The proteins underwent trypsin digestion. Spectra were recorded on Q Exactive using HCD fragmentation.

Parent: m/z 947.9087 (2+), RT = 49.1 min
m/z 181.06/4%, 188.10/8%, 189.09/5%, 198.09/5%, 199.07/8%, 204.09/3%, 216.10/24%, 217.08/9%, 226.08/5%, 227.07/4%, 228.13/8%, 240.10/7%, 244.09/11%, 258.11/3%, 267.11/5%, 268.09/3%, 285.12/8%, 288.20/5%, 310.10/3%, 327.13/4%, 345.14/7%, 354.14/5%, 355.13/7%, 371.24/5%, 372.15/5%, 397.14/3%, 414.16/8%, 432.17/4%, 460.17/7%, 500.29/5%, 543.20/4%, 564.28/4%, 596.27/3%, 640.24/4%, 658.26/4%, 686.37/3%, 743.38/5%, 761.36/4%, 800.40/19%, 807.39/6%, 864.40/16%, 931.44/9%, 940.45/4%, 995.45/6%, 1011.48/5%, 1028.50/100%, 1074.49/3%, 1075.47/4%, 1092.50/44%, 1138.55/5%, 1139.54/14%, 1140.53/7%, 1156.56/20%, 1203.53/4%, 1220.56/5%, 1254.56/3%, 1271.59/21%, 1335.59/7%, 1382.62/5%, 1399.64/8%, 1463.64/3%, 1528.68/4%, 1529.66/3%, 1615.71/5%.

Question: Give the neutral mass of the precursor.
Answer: A neutral mass of 1893.803 Da follows from (m/z − 1.00728) × 2.

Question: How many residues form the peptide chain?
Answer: 16 residues in total.

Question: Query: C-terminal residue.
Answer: That is arginine (R).

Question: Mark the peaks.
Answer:
ion	m/z
y(2) +IR	288.20
y(4) +EM[Oxidation]	564.28
y(6) +GW	807.39
y(7) +G	864.40
y(8) +M	995.45
y(9) +P	1092.50
y(10) +Q	1220.56
y(11) +D	1335.59
y(12) +Q	1463.64
b(2) +NT	216.10
b(4) +SE	432.17
y(3)-CH4SO	371.24
y(4)-CH4SO	500.29
y(6)-CH4SO	743.38
y(7)-CH4SO	800.40
y(8)-CH4SO	931.44
y(9)-CH4SO	1028.50
y(9)-H2O	1074.49
y(9)-NH3	1075.47
y(10)-CH4SO	1156.56
y(10)-NH3	1203.53
y(11)-CH4SO	1271.59
y(12)-CH4SO	1399.64
y(13)-CH4SO	1528.68
y(14)-CH4SO	1615.71
b(2)-H2O	198.09
b(2)-NH3	199.07
b(3)-H2O	285.12
b(4)-H2O	414.16
b(5)-NH3	543.20
a(2)	188.10
int. SEQ-H2O	327.13
int. SEQ	345.14
int. QDQ	372.15
int. SEQD	460.17
int. PMGGWE	658.26

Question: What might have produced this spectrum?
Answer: NTSEQDQPMGGWEM[Oxidation]IR, probability 0.99

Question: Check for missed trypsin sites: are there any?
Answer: No site was missed.